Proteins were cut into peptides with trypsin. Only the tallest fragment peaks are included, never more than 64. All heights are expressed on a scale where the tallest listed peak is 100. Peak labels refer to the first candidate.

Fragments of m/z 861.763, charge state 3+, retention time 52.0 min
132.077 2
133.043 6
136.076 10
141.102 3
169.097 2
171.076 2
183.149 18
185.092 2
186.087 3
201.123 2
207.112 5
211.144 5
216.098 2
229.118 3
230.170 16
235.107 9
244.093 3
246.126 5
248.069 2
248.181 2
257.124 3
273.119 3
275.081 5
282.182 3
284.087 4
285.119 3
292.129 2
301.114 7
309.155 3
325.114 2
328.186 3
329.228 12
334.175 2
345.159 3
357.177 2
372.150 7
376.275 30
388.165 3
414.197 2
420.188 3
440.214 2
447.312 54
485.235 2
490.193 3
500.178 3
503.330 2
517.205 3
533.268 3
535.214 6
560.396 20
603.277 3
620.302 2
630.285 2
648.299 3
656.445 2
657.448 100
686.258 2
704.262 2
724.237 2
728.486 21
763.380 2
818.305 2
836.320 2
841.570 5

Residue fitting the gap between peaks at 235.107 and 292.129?
Peak-to-peak difference 57.022; matches glycine (G), residue mass 57.021.

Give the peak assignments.
376.275 → y1 +K(tmt)
447.312 → y2 +A
560.396 → y3 +L
657.448 → y4 +P
329.228 → y4^2
728.486 → y5 +A
841.570 → y6 +L
235.107 → b2 +YA
292.129 → b3 +G
420.188 → b4 +Q
535.214 → b5 +D
648.299 → b6 +I
517.205 → b5-H2O
630.285 → b6-H2O
207.112 → a2
620.302 → a6
141.102 → internal AP-CO
169.097 → internal AP
183.149 → internal PL-CO
186.087 → internal GQ
201.123 → internal DI-CO
211.144 → internal PL
216.098 → internal TN
229.118 → internal DI
244.093 → internal QD
248.069 → internal SC(cam)
257.124 → internal AGQ
273.119 → internal SNA
275.081 → internal NC(cam)
282.182 → internal LAP
301.114 → internal GQD
328.186 → internal DIV
345.159 → internal C(cam)LA
357.177 → internal QDI
372.150 → internal AGQD
388.165 → internal NC(cam)L
414.197 → internal GQDI
133.043 → imm. C(cam)
136.076 → imm. Y
230.170 → cleaved tag

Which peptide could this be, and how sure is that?
YAGQDIVSNASC(cam)TTNC(cam)LAPLAK(tmt) (99%)